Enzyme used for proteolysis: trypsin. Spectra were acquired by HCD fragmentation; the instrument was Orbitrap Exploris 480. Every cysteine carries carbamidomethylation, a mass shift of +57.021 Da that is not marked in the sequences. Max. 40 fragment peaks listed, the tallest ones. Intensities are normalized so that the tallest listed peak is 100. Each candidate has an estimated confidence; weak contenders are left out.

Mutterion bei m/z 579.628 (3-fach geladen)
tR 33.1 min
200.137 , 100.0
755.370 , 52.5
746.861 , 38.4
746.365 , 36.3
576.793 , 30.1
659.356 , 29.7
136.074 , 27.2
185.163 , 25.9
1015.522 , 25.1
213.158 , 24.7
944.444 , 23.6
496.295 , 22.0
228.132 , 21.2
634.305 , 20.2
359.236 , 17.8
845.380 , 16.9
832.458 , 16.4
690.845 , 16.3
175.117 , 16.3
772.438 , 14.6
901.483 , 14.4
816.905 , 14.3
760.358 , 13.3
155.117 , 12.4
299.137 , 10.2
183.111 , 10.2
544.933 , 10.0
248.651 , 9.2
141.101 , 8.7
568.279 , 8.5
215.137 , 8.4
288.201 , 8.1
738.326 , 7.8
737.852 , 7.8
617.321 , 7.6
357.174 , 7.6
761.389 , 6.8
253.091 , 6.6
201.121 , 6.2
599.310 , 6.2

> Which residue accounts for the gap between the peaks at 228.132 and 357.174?
The peaks are 129.042 apart, matching glutamate (E) with residue mass 129.043.

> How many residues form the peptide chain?
The peptide is 14 residues long.

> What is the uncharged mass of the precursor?
M = (m/z − 1.00728) × 3 = 1735.862 Da.

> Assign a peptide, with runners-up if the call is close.
1) NIELDHNEIYHALR (99%)

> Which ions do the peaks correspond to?
a2	200.14
y12^2	755.37
y12-17^2	746.86
y12-18^2	746.37
y9^2	576.79
y5	659.36
Imm-Y	136.07
y8	1015.52
y4	496.30
b2	228.13
y10^2	634.31
y3	359.24
y11^2	690.85
y1	175.12
y6	772.44
y7	901.48
y4^2	248.65
y9-17^2	568.28
y2	288.20
b3	357.17
int DH	253.09